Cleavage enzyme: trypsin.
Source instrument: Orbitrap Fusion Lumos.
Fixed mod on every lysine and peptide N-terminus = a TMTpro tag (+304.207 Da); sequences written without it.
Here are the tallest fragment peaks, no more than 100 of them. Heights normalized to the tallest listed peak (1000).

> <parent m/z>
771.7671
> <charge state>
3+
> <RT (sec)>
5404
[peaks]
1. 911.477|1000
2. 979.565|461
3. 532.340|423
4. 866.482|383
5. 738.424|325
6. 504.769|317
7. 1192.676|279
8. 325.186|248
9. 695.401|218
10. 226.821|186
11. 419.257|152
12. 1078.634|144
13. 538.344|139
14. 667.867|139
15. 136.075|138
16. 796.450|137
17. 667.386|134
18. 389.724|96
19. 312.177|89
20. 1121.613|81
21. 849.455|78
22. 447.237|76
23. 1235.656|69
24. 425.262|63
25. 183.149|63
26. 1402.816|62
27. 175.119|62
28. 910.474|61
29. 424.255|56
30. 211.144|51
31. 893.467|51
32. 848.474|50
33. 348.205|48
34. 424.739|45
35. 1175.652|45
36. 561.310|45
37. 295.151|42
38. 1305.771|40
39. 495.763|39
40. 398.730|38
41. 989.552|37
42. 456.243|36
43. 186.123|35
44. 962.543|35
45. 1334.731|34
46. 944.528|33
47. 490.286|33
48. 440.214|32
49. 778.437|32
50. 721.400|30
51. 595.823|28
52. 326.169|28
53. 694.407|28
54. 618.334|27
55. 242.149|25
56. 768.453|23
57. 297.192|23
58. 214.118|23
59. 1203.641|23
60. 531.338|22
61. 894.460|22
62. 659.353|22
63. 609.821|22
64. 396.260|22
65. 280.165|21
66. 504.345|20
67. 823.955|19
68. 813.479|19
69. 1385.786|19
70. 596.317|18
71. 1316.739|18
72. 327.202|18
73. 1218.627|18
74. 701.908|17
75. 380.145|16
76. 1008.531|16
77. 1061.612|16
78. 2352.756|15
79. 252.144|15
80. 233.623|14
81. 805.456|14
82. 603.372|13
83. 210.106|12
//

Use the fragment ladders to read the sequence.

A neutral mass of 2312.279 Da follows from the precursor at m/z 771.7671 with charge 3+.

y series read C-terminus first; origin at water plus a proton (19.018):
y1 175.119: +156.101 = R
y2 312.177: +137.058 = H
y3 425.262: +113.085 = L/I
y4 538.344: +113.082 = L/I
y5 667.386: +129.042 = E
y6 738.424: +71.038 = A
y7 866.482: +128.058 = Q
y8 979.565: +113.083 = L/I
y9 1078.634: +99.069 = V
y10 1192.676: +114.042 = N
y11 1305.771: +113.095 = L/I
y12 1402.816: +97.045 = P
Intact peptide (MH+) less the final y ion: 910.47 = a gap of unknown composition

The b ions, taken from the N-terminus, build up from a proton (1.007):
b1 419.257: +418.250 = N with the terminal +304.21
b2 532.340: +113.083 = L/I
b3 695.401: +163.061 = Y
b4 796.450: +101.049 = T
b5 911.477: +115.027 = D
b6 1008.531: +97.054 = P
b7 1121.613: +113.082 = L/I
b8 1235.656: +114.043 = N
b9 1334.731: +99.075 = V

Calculated mass 2312.281 Da; matched peptide NIYTDPLNVLQAELLHR. The ladders do not distinguish L from I.

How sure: 99%
Ion assignments: [(136.08, "Y immonium"), (175.12, "y1"), (183.15, "internal PL-CO"), (186.12, "internal NV-CO"), (211.14, "internal PL"), (214.12, "internal NV"), (242.15, "internal LQ"), (295.15, "y2-NH3"), (312.18, "y2"), (325.19, "internal PLN"), (326.17, "internal DPL"), (327.20, "internal LNV"), (380.15, "internal YTD"), (419.26, "b1"), (424.26, "internal PLNV"), (424.74, "y7-H2O++"), (425.26, "y3"), (440.21, "internal DPLN"), (490.29, "y8++"), (504.35, "a2"), (532.34, "b2"), (538.34, "y4"), (667.39, "y5"), (695.40, "b3"), (701.91, "y12++"), (721.40, "y6-NH3"), (738.42, "y6"), (768.45, "a4"), (778.44, "b4-H2O"), (796.45, "b4"), (848.47, "y7-H2O"), (849.46, "y7-NH3"), (866.48, "y7"), (893.47, "b5-H2O"), (911.48, "b5"), (962.54, "y8-NH3"), (979.57, "y8"), (1008.53, "b6"), (1061.61, "y9-NH3"), (1078.63, "y9"), (1121.61, "b7"), (1175.65, "y10-NH3"), (1192.68, "y10"), (1218.63, "b8-NH3"), (1235.66, "b8"), (1305.77, "y11"), (1334.73, "b9"), (1385.79, "y12-NH3"), (1402.82, "y12")]